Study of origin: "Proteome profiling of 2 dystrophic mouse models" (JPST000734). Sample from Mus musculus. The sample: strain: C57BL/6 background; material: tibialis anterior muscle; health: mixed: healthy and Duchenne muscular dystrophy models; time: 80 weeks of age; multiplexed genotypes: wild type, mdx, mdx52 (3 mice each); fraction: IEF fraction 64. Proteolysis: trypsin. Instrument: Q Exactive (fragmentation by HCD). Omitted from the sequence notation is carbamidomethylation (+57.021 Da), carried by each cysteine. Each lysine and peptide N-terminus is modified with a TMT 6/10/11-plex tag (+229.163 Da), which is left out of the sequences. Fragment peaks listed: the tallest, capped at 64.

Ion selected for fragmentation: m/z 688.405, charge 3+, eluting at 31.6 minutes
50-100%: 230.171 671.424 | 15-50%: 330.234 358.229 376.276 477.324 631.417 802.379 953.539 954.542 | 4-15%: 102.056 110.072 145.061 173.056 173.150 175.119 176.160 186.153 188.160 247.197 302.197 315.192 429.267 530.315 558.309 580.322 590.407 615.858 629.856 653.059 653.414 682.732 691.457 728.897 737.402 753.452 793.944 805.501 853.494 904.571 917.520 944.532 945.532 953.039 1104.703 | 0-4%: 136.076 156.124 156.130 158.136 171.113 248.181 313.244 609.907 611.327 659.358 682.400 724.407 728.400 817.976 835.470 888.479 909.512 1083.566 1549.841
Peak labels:
ion	m/z
y1 +K	376.276
y2 +T	477.324
y3 +L	590.407
y4 +T	691.457
y5 +N	805.501
y6 +V	904.571
y7^2+ +K	631.417
y9^2+ +ED	753.452
y10^2+ +E	817.976
y11^2+ +A	853.494
b1 +Q	358.229
b2 +A	429.267
b3 +E	558.309
b5 +ED	802.379
b6^2+ +K	580.322
b7^2+ +V	629.856
b9^2+ +NT	737.402
b10^2+ +L	793.944
b9-H2O^2+	728.400
b11-H2O^2+	835.470
a1	330.234
a3	530.315
p-H2O^3+	682.400
p-NH3^3+	682.732
imm. E	102.056
intact tag	230.171
Match: QAEEDKVNTLTK
Probability: 0.99
Modified residues: only the fixed ones | Intensity explained: 57% | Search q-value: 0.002